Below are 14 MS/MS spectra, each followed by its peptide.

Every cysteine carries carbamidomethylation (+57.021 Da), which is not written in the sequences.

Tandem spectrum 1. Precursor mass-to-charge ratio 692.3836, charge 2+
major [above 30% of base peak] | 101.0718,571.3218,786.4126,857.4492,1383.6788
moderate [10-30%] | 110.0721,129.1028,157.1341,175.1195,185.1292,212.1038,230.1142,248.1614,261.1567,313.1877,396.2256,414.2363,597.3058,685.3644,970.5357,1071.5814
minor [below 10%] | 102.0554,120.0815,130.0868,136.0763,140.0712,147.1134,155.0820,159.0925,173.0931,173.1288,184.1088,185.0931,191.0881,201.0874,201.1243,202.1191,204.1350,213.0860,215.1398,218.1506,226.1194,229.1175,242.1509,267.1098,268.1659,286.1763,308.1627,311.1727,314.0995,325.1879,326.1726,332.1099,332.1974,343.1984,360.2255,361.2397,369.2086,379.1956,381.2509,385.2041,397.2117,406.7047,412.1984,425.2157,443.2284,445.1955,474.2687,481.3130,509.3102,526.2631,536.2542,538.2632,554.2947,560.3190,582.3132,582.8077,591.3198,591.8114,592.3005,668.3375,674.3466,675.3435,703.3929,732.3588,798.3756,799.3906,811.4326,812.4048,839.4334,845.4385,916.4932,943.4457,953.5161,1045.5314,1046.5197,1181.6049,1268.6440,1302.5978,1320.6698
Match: ALQTLATNPNVGGK (very strong, 99%)
Monoisotopic mass: 1382.7518 Da; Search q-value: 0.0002
Annotation:
y6 571.3218
y9 857.4492
imm. Q 101.0718
y8 786.4126
a2 157.1341
y11 1071.5814
y3 261.1567
int NP 212.1038
b2 185.1292
b4-H2O 396.2256
y10 970.5357
y7 685.3644
b4 414.2363
b3 313.1877
y1-H2O 129.1028
int QT 230.1142
b4-NH3 397.2117
y4 360.2255
y12-H2O++ 591.3198
y1 147.1134
y12-NH3++ 591.8114
int LQ 242.1509
y6-NH3 554.2947
int TLA 286.1763
int PNV 311.1727
b5-H2O 509.3102
int TLA-H2O 268.1659
y9-H2O 839.4334
y10-NH3 953.5161
y2 204.1350
y4-NH3 343.1984
int TL 215.1398
y5 474.2687
y1-NH3 130.0868
y7-NH3 668.3375
int AT 173.0931
int AT-H2O 155.0820
int NP-CO 184.1088
int NPNV 425.2157
int QT-CO 202.1191

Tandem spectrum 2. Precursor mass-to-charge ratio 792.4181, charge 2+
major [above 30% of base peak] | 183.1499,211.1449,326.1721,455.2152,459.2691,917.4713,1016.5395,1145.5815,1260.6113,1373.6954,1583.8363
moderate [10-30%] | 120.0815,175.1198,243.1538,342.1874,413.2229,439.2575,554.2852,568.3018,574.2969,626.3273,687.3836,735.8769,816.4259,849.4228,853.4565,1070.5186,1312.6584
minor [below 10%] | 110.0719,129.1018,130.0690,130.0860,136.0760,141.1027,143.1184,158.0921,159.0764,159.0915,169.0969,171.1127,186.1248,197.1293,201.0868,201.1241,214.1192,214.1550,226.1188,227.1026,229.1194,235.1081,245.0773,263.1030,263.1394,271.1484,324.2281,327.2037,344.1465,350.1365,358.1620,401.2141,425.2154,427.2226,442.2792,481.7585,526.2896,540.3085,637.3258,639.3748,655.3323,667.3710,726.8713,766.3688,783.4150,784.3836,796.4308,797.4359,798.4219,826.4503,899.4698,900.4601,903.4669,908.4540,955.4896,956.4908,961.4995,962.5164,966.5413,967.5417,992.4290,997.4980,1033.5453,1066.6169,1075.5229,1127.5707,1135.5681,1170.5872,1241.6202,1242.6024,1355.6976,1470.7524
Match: LPLDEVTELDGGGLR (very strong, 99%)
Monoisotopic mass: 1582.8203 Da; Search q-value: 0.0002
Annotation:
y9 917.4713
y12 1260.6113
a2 183.1499
y13 1373.6954
y5 459.2691
b2 211.1449
y10 1016.5395
int PLD 326.1721
y11 1145.5815
int PLDE 455.2152
precursor 1583.8363
y8 816.4259
y14++ 735.8769
y7 687.3836
y6 574.2969
y1 175.1198
int PLDEV 554.2852
b4 439.2575
b5 568.3018
a6 639.3748
y14 1470.7524
y11-H2O 1127.5707
int LDE 358.1620
int LD 229.1194
a5 540.3085
int DE 245.0773
b3 324.2281
int DEV 344.1465
int VT 201.1241
y12-H2O 1242.6024
y14-H2O++ 726.8713
b6 667.3710
precursor-H2O++ 783.4150
int GL-CO 143.1184
y9-H2O 899.4698
int PLDEVT 655.3323
y1-NH3 158.0921
y13-H2O 1355.6976
int GL 171.1127
y8-H2O 798.4219

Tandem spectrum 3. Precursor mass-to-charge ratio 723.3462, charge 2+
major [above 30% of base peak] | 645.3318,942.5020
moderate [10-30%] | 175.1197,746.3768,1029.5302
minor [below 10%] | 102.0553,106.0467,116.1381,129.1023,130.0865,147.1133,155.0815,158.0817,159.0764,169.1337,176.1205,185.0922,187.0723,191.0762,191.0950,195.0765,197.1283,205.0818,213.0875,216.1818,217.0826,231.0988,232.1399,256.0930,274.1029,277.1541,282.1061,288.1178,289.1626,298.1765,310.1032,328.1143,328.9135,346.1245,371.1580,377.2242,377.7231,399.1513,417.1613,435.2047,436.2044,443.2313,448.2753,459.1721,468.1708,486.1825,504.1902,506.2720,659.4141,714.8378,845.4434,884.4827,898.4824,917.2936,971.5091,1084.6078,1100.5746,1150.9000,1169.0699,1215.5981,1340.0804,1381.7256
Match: ETDASPVTPSATGGR (very strong, 99%)
Monoisotopic mass: 1444.6794 Da; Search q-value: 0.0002
Annotation:
y10 942.5020
y7 645.3318
y8 746.3768
y11 1029.5302
y1 175.1197
b3-H2O 328.1143
int PV 197.1283
b3 346.1245
int PVT 298.1765
b4-H2O 399.1513
b5-H2O 486.1825
int TD 217.0826
a1 102.0553
int PV-CO 169.1337
int SP 185.0922
b5 504.1902
int AS 159.0764
b2 231.0988
int DA 187.0723
int TDA 288.1178
y3 289.1626
int DAS 274.1029
y13 1215.5981
b4 417.1613
precursor-NH3++ 714.8378
y9 845.4434
y12 1100.5746
int DASP 371.1580
b2-H2O 213.0875
y11-H2O++ 506.2720
y5-H2O 443.2313
y2 232.1399
int DAS-H2O 256.0930

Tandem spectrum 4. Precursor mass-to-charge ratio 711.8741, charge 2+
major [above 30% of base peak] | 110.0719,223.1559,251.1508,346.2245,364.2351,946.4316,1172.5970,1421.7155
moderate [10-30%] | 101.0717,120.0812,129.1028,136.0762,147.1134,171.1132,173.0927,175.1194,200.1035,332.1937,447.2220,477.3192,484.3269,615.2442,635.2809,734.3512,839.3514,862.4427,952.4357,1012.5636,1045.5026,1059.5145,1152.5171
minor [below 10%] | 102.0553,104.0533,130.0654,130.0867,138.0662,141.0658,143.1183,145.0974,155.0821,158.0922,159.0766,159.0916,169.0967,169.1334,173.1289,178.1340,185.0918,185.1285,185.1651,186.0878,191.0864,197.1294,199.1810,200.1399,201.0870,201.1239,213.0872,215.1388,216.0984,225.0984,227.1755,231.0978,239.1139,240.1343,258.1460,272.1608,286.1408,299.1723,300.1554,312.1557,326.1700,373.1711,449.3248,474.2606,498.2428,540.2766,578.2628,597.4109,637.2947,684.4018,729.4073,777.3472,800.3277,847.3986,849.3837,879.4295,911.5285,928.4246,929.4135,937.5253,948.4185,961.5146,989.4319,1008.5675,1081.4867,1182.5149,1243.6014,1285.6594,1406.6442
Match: HLIIPDVGMDGQK (very strong, 99%)
Monoisotopic mass: 1421.7337 Da; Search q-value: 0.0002
Annotation:
b2 251.1508
y9 946.4316
imm. H 110.0719
a2 223.1559
b3 364.2351
b3-H2O 346.2245
y11 1172.5970
y7 734.3512
y10 1059.5145
y1-H2O 129.1028
b4 477.3192
y6 635.2809
int PDVGMD 615.2442
y3 332.1937
imm. Q 101.0717
y1 147.1134
y4 447.2220
y9-NH3 929.4135
y1-NH3 130.0867
int GQ 186.0878
imm. M 104.0533
y5 578.2628
int LI 227.1755
y2-NH3 258.1460
y9-H2O 928.4246
int PDV 312.1557
int PD 213.0872
a4 449.3248
y8 849.3837
int LI-CO 199.1810
int GQ-CO 158.0922
int IPD 326.1700
int PD-CO 185.0918

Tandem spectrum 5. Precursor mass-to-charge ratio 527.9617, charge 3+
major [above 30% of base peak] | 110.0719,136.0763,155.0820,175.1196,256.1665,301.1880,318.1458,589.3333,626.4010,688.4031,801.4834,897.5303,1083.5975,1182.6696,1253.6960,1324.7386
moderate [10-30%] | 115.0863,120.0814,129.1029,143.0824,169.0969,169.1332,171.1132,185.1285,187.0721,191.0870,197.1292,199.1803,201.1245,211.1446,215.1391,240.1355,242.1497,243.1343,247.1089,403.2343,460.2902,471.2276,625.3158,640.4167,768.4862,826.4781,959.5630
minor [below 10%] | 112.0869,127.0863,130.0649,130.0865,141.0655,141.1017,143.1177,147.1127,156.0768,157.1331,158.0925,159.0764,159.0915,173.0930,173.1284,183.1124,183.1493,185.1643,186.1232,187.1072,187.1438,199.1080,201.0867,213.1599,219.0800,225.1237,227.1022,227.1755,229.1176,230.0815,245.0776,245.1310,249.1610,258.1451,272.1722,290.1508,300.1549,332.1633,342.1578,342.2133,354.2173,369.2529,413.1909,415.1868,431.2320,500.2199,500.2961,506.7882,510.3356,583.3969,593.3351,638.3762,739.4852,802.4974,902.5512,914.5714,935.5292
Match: GSIAAVADELGLGRPR (very strong, 99%)
Monoisotopic mass: 1580.8635 Da; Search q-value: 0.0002
Annotation:
y13 1324.7386
y12 1253.6960
y11 1182.6696
y1 175.1196
y10 1083.5975
y8 897.5303
int IAA 256.1665
b3-H2O 240.1355
y7 768.4862
int AAV 242.1497
b3 258.1451
y2 272.1722
int ELG 300.1549
imm. R-NH3 112.0869
y9++ 506.7882
y6-NH3 638.3762
y1-NH3 158.0925
int VADE 415.1868

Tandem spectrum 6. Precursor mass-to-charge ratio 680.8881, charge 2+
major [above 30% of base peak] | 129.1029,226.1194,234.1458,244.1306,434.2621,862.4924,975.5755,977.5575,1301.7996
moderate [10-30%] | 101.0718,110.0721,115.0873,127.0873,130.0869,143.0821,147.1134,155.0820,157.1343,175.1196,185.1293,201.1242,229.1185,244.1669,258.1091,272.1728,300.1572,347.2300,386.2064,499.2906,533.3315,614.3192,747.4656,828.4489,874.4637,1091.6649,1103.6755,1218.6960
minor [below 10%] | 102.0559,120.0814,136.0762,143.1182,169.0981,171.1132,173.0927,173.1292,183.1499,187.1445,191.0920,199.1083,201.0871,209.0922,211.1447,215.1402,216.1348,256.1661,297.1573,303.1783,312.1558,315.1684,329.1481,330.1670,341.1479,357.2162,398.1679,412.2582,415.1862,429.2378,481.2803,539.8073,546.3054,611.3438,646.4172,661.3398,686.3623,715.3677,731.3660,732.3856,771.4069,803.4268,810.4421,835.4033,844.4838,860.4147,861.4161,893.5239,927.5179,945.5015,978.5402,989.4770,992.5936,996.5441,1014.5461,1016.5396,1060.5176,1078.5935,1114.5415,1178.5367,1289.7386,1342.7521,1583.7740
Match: AADKIDTIVSLSK (very strong, 99%)
Monoisotopic mass: 1359.7609 Da; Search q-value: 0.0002
Annotation:
y1-H2O 129.1029
y8 862.4924
y9 975.5755
y2 234.1458
y4 434.2621
b5 499.2906
y10 1103.6755
b2 143.0821
y1 147.1134
a2 115.0873
y5 533.3315
y7 747.4656
b3 258.1091
y11 1218.6960
b8 828.4489
b4 386.2064
y3 347.2300
y1-NH3 130.0869
b6 614.3192
b7 715.3677
y2-H2O 216.1348
b5-H2O 481.2803
int DTIV 429.2378
int IDT 330.1670
y12 1289.7386
b9 927.5179
b10-H2O 996.5441
b10 1014.5461
int DKI 357.2162
y6 646.4172
int ADK 315.1684
b8-H2O 810.4421
y8-H2O 844.4838
int IDT-H2O 312.1558

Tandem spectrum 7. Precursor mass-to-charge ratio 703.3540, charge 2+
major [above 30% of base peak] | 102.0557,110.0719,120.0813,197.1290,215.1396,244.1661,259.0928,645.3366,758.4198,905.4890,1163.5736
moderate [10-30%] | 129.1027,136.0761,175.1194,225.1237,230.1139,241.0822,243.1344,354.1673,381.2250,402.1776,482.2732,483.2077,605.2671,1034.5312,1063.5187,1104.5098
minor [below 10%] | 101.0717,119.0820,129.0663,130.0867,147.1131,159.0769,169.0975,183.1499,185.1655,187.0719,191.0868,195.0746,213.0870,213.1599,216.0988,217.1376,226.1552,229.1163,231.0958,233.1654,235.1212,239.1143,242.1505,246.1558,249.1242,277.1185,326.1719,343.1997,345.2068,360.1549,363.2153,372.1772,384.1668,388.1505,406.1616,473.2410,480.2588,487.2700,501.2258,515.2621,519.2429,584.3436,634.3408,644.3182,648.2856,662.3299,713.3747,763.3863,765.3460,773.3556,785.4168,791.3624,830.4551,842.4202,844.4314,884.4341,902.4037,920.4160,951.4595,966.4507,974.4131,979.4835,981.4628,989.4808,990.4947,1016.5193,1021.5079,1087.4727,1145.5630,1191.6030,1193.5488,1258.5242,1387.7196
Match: EIEEFLYTHPK (very strong, 99%)
Monoisotopic mass: 1404.6925 Da; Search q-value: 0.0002
Annotation:
a2 215.1396
y5 645.3366
y2 244.1661
y6 758.4198
y9 1163.5736
imm. H 110.0719
int EE 259.0928
y7 905.4890
a1 102.0557
imm. F 120.0813
y8 1034.5312
b2 243.1344
b2-H2O 225.1237
y4 482.2732
y3 381.2250
b3-H2O 354.1673
y1-H2O 129.1027
int EE-H2O 241.0822
b4-H2O 483.2077
int YTH 402.1776
imm. Y 136.0761
y1 147.1131
b3 372.1772
y9-H2O 1145.5630
int LYTH 515.2621
int EEF-H2O 388.1505
int EEF 406.1616
y3-H2O 363.2153
y2-H2O 226.1552
int TH 239.1143
int HP 235.1212
y8-H2O 1016.5193
b5 648.2856
y1-NH3 130.0867
int EF 277.1185
int EE-CO 231.0958
int YTH-H2O 384.1668
int EF-CO 249.1242
int IEEF 519.2429

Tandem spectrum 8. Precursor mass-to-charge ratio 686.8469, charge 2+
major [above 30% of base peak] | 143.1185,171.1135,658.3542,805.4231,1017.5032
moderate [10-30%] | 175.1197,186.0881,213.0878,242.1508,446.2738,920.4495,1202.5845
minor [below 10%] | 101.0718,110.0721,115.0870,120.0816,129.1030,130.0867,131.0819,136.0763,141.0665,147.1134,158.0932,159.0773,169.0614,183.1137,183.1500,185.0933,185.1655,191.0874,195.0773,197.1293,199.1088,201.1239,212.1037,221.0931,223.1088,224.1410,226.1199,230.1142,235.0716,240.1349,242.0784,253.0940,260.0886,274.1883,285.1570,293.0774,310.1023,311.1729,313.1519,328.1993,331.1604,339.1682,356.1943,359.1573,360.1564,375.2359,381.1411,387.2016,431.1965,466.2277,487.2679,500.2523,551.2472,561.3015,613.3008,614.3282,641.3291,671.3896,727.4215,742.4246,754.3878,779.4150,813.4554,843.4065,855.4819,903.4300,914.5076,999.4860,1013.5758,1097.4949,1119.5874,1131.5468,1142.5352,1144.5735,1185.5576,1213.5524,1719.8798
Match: AVANPDFPDATVR (very strong, 99%)
Monoisotopic mass: 1371.6783 Da; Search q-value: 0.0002
Annotation:
y9 1017.5032
y6 658.3542
y7 805.4231
b2 171.1135
a2 143.1185
y4 446.2738
int PD 213.0878
y8 920.4495
b3 242.1508
y1 175.1197
y11 1202.5845
int AN 186.0881
int PDF 360.1564
y10 1131.5468
y1-NH3 158.0932
imm. F 120.0816
y5 561.3015
int NP 212.1037
b4 356.1943
int PD-CO 185.0933
y9-H2O 999.4860
int VAN 285.1570
y2 274.1883
b6-NH3 551.2472
y9-H2O++ 500.2523
y3 375.2359
y11-NH3 1185.5576
int TV 201.1239
y6-NH3 641.3291
b4-NH3 339.1682
a4 328.1993
y8-NH3 903.4300
int TV-H2O 183.1137
b3-H2O 224.1410
int FPDA 431.1965

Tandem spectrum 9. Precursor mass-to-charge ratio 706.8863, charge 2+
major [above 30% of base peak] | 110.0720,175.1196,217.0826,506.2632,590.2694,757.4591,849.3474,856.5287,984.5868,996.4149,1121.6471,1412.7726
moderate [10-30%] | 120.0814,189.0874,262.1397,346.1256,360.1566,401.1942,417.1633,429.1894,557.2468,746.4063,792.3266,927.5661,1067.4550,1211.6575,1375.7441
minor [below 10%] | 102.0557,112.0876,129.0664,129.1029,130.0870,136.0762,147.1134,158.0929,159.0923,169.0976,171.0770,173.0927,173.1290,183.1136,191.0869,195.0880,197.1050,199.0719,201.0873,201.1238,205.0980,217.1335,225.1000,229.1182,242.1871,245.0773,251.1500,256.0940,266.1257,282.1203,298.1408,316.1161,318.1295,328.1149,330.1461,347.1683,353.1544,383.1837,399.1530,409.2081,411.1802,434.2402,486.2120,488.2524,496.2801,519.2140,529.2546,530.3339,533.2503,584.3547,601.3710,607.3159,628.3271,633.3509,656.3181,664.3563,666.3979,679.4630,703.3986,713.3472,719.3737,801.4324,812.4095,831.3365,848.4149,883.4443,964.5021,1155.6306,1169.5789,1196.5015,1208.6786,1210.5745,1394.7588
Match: FGSHGAVGVALLER (very strong, 99%)
Monoisotopic mass: 1411.7572 Da; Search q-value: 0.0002
Annotation:
precursor 1412.7726
y10 984.5868
y11 1121.6471
y7 757.4591
y1 175.1196
imm. H 110.0720
y8 856.5287
y9 927.5661
a4 401.1942
imm. F 120.0814
b6 557.2468
b4 429.1894
b7 656.3181
imm. E 102.0557
y5 601.3710
b5 486.2120
y12 1208.6786
a6 529.2546
y13++ 633.3509
a7 628.3271
b2 205.0980
b4-H2O 411.1802
b10 883.4443
int HGA 266.1257
int GSH 282.1203
imm. R-NH3 112.0876
b9 812.4095
y4 530.3339
y1-NH3 158.0929

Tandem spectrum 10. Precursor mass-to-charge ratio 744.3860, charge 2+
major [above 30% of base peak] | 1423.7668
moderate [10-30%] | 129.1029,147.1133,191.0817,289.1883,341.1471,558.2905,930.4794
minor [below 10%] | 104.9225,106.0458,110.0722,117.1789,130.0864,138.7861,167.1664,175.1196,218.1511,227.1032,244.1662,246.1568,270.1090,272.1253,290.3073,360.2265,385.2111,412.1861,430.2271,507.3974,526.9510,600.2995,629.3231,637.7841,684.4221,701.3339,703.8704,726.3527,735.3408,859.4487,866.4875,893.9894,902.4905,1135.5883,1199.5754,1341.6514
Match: RLTGNAVM(+15.99)APGDAAK (strong, 90%)
Monoisotopic mass: 1486.7562 Da; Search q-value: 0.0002
Annotation:
y1-H2O 129.1029
y1 147.1133
y6 558.2905
y3 289.1883
b9 930.4794
int APGD 341.1471
y7 629.3231
int PGD 270.1090
a9 902.4905
b9-CH4SO 866.4875
y1-NH3 130.0864
b8 859.4487
b12-CH4SO 1135.5883
y2 218.1511
b14 1341.6514
b12 1199.5754
b8++ 430.2271
b12++ 600.2995
int PGDAA 412.1861

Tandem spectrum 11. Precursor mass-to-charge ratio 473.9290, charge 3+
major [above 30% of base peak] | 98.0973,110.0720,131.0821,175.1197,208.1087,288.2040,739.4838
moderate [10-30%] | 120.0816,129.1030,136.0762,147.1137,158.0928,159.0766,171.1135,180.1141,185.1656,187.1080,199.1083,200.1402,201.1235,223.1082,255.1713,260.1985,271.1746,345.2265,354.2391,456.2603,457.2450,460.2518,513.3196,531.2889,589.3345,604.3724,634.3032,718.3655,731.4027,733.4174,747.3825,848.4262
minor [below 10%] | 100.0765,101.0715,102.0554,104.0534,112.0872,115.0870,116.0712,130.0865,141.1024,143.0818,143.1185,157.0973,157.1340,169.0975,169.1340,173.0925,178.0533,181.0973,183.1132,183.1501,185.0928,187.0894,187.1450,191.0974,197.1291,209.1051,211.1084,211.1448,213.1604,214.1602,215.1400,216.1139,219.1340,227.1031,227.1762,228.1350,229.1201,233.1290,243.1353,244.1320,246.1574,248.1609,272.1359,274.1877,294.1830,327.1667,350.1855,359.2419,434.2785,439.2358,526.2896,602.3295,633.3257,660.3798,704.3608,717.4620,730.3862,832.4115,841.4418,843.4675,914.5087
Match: SAPLHALGAAADAVR (very strong, 99%)
Monoisotopic mass: 1418.7630 Da; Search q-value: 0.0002
Annotation:
y1 175.1197
imm. H 110.0720
a2 131.0821
y5 531.2889
y1-NH3 158.0928
y4 460.2518
y3 345.2265
b2 159.0766
y9 843.4675
y8 730.3862
imm. R-NH3 112.0872
y6 602.3295
y10 914.5087
y2 274.1877
a3 228.1350
y11++ 526.2896

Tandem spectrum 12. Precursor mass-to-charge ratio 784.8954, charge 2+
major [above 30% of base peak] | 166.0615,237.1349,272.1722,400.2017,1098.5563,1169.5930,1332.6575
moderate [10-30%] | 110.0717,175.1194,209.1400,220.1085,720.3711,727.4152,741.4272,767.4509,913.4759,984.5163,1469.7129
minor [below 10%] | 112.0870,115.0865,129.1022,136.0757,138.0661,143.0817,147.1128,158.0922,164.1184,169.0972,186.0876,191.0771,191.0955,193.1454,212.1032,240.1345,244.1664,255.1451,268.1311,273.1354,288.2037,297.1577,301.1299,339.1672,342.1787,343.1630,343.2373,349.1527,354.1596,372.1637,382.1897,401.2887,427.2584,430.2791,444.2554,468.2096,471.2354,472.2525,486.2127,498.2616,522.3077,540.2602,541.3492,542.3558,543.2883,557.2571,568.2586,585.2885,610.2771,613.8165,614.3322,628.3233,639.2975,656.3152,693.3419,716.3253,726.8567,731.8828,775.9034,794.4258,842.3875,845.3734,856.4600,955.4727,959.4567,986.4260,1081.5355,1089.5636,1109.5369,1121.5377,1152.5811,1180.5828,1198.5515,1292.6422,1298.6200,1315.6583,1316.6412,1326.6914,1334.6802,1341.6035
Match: VHYANAGELAAAEPR (very strong, 99%)
Monoisotopic mass: 1567.7743 Da; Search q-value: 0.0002
Annotation:
y13 1332.6575
b2 237.1349
y12 1169.5930
b3 400.2017
y2 272.1722
y11 1098.5563
y9 913.4759
y14 1469.7129
imm. H 110.0717
y1 175.1194
y10 984.5163
a2 209.1400
y7 727.4152
int HY 301.1299
y6 614.3322
b4 471.2354
int HY-CO 273.1354
b6 656.3152
y2-NH3 255.1451
y5 543.2883
b5 585.2885
y8 856.4600
y4 472.2525
int AAAE 343.1630
b3-H2O 382.1897
int YAN 349.1527
b5-NH3 568.2586
precursor-H2O++ 775.9034
y1-NH3 158.0922
imm. Y 136.0757
b9 955.4727
int HYAN 486.2127
b8 842.3875
int AA 143.0817
y14-NH3++ 726.8567
y11-NH3 1081.5355
imm. R-NH3 112.0870
int AA-CO 115.0865
y12-NH3 1152.5811
int AN 186.0876
a6 628.3233
b11-H2O++ 540.2602
b6-NH3 639.2975

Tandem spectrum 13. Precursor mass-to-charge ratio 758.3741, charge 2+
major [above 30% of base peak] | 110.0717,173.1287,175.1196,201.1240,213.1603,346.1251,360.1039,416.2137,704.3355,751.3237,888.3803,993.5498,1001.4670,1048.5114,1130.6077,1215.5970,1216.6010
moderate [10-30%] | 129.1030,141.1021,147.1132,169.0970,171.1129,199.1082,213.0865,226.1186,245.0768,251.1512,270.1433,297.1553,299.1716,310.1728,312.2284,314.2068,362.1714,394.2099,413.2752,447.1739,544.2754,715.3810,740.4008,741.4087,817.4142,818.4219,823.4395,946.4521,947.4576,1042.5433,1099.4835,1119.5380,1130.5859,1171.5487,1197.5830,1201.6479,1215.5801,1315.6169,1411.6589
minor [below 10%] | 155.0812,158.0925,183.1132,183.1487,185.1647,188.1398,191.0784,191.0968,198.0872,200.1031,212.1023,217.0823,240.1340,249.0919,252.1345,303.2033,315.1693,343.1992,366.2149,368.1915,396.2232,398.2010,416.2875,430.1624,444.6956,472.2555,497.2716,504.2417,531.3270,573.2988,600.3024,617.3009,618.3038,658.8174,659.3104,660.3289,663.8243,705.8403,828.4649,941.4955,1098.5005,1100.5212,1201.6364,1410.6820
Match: TVGSAVLHPTCSMR (very strong, 99%)
Monoisotopic mass: 1514.7334 Da; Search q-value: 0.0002
Annotation:
y6 751.3237
b5 416.2137
b2 201.1240
y7 888.3803
y1 175.1196
a2 173.1287
y8 1001.4670
imm. H 110.0717
y12 1315.6169
b3-H2O 240.1340
y9 1100.5212
y7++ 444.6956
y1-NH3 158.0925
b5-H2O 398.2010
b2-H2O 183.1132
int VGSA 315.1693
b6-H2O 497.2716

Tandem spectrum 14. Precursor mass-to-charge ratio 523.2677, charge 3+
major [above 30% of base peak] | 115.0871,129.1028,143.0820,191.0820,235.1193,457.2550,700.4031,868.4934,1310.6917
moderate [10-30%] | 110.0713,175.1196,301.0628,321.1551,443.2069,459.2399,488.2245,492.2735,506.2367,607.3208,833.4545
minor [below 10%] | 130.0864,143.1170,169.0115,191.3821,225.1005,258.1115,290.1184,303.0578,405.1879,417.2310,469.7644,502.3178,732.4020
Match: AADPCGKPAPGSPSKK (strong, 90%)
Monoisotopic mass: 1566.7824 Da; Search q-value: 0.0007
Annotation:
y13 1310.6917
y9 868.4934
y7 700.4031
a2 115.0871
y1-H2O 129.1028
b2 143.0820
int PCGK 443.2069
y12++ 607.3208
b3 258.1115
y1-NH3 130.0864

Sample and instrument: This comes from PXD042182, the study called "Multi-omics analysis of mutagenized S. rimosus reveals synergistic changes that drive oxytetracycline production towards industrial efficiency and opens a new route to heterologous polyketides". The origin of the sample is Streptomyces rimosus subsp. rimosus. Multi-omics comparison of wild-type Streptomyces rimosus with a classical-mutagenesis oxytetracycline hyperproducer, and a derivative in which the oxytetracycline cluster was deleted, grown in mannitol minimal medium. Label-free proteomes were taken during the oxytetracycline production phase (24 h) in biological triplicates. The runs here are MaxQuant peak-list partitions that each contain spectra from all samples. Protein cleavage by trypsin. Spectrometer: Q Exactive HF. Fragments with a clear isotope pattern were recalculated as singly charged ions.